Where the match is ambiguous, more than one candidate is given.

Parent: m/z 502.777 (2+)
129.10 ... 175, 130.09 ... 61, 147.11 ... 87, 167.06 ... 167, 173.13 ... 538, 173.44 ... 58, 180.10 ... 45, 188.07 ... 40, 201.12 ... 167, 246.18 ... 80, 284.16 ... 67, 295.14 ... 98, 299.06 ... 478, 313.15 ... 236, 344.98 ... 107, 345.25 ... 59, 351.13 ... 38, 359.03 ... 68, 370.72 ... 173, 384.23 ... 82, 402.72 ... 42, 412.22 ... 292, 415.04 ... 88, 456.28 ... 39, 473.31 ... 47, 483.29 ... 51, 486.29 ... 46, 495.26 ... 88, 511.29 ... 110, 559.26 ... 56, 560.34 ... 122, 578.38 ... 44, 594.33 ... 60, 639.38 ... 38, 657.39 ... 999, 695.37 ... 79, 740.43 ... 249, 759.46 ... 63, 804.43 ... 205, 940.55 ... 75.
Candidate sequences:
1. SLM[Oxidation]PSQVVK - 99%
Chemical formula: C43H77N11O14S; Calculated mass: 1003.5372 Da; Cleavages seen: 7 of 8; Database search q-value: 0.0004; Protein: EH domain-containing protein 1 (EHD1, Q9H4M9); Organism: Homo sapiens
Matched peaks:
| m/z | ion |
|---|---|
| 147.11 | y1 +K |
| 246.18 | y2 +V |
| 345.25 | y3 +V |
| 473.31 | y4 +Q |
| 560.34 | y5 +S |
| 657.39 | y6 +P |
| 804.43 | y7 +M[Oxidation] |
| 402.72 | y7(2+) |
| 201.12 | b2 +SL |
| 129.10 | y1-H2O |
| 130.09 | y1-NH3 |
| 456.28 | y4-NH3 |
| 639.38 | y6-H2O |
| 740.43 | y7-CH4SO |
| 370.72 | y7-CH4SO(2+) |
| 284.16 | b3-CH4SO |
| 695.37 | b7-CH4SO |
| 173.13 | a2 |
| 295.14 | internal PSQ-H2O |
| 313.15 | internal PSQ |
| 412.22 | internal PSQV |
| 511.29 | internal PSQVV |

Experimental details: Material from Homo sapiens was analysed. Cryomilled cells lysed in IGEPAL buffer; HLA-I complexes captured with W6/32 antibody, eluted with 10% acetic acid, RP-HPLC fractionated into 48 fractions concatenated to 10; nanoLC C18 Orbitrap Fusion DDA, HCD, no enzyme. Digestion: none; peptides measured without protease treatment. The spectra were recorded on Orbitrap Fusion.